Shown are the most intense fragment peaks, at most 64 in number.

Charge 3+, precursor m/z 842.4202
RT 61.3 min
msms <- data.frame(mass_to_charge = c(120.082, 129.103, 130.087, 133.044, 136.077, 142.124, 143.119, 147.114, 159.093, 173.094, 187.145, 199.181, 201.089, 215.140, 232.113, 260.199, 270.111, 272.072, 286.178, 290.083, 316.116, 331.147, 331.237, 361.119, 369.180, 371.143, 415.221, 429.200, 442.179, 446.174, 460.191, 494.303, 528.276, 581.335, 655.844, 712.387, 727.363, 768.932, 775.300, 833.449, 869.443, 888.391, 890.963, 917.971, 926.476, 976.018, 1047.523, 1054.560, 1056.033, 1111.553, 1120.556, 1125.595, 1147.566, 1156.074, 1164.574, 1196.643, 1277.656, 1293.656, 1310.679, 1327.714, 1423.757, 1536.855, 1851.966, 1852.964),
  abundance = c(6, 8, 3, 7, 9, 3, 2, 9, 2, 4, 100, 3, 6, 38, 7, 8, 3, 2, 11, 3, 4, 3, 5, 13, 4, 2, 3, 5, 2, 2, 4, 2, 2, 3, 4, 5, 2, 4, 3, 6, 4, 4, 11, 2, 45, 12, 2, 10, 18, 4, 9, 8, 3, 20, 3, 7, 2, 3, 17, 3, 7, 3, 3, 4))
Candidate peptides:
#1 TIAEC(cam)VADELINAAKGSSNSYAIK (confidence 0.99)
Mods: carbamidomethylation on C5
Molecular formula: C107H177N29O39S
Calculated monoisotopic mass: 2524.2479 Da
Share of listed intensity explained: 81%
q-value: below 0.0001
Measured neutral mass: 2524.239 Da
Residues whose order the peaks leave open: T1-I2, K15-G16, S17-N19
Labelled peaks: 129.103 is y1-H2O, 130.087 is y1-NH3, 133.044 is C(cam) immonium, 136.077 is Y immonium, 147.114 is y1, 173.094 is AE-CO internal, 187.145 is a2, 201.089 is AE internal, 215.140 is b2, 260.199 is y2, 272.072 is EC(cam)-H2O internal, 286.178 is b3, 290.083 is EC(cam) internal, 316.116 is ADE internal, 331.147 is C(cam)VA internal, 331.237 is y3, 361.119 is AEC(cam) internal, 415.221 is b4, 429.200 is ADEL internal, 446.174 is C(cam)VAD internal, 460.191 is AEC(cam)V internal, 494.303 is y4, 581.335 is y5, 655.844 is y13 2+, 712.387 is y14 2+, 768.932 is y15 2+, 833.449 is y16 2+, 869.443 is y8, 890.963 is y17 2+, 917.971 is y18-NH3 2+, 976.018 is y19 2+, 1047.523 is y20-NH3 2+, 1054.560 is y10, 1056.033 is y20 2+, 1111.553 is y21-H2O 2+, 1120.556 is y21 2+, 1125.595 is y11, 1147.566 is y22-NH3 2+, 1156.074 is y22 2+, 1196.643 is y12, 1293.656 is y13-NH3, 1310.679 is y13, 1423.757 is y14, 1536.855 is y15, 1851.966 is y18, 1852.964 is y18 M+1

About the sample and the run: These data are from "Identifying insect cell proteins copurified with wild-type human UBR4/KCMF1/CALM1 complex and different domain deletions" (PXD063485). In terms of species, the sample is from Trichoplusia ni. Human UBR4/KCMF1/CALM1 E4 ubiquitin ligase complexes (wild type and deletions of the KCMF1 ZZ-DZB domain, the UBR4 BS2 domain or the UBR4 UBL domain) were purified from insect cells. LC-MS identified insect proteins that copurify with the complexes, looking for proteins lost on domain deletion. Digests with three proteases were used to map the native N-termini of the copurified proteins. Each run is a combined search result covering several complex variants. Experimental condition: strain: High Five cells; material: purified recombinant human UBR4/KCMF1/CALM1 complex with copurified insect proteins; extract: HisTrap affinity and size-exclusion purification. Proteolysis was carried out with trypsin. The mass spectrometer used was Orbitrap Exploris 480, with HCD as the fragmentation method.